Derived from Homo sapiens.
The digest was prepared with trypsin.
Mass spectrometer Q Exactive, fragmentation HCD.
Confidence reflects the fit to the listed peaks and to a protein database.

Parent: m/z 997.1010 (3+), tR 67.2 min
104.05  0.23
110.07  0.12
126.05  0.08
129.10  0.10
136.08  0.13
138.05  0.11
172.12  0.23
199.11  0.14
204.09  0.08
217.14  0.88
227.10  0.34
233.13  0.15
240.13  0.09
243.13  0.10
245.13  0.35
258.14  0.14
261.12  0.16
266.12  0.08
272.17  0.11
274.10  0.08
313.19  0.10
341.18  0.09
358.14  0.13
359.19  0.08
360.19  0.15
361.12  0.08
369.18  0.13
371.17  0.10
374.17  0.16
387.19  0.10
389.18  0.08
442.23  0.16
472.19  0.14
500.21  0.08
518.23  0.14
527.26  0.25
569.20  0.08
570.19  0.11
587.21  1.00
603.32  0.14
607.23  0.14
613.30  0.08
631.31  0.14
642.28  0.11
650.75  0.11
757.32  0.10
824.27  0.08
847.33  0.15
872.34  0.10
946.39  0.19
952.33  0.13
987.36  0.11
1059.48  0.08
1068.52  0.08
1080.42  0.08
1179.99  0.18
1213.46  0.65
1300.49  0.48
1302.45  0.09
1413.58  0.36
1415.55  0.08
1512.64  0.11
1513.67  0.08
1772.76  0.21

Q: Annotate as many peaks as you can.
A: imm(M) = 104.05; imm(H) = 110.07; imm(Y) = 136.08; PE-CO internal = 199.11; a2 = 217.14; PE internal = 227.10; PY-CO internal = 233.13; SGL-H2O internal = 240.13; LE internal = 243.13; b2 = 245.13; SGL internal = 258.14; PY internal = 261.12; HQ internal = 266.12; ESG internal = 274.10; PEM internal = 358.14; PYV internal = 360.19; MND internal = 361.12; b3 = 374.17; LESG internal = 387.19; PEMN internal = 472.19; b5-H2O = 500.21; b5 = 518.23; y4 = 527.26; PEMND internal = 587.21; a6 = 603.32; y10++ = 607.23; b6-H2O = 613.30; b6 = 631.31; y5 = 642.28; y11++ = 650.75; y6 = 757.32; y7 = 872.34; y8 = 987.36; y20++ = 1179.99; y10 = 1213.46; y11 = 1300.49; y12 = 1413.58; y13 = 1512.64; y15 = 1772.76

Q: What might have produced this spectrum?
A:
1. MLESGLPEMNDPYVLSPEDDDDHQKD 99%

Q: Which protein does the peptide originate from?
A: Zinc finger protein 384 (ZNF384, Q8TF68), residues 199 to 224.

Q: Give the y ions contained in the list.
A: y4, y5, y6, y7, y8, y10, y11, y12, y13, y15 and y20.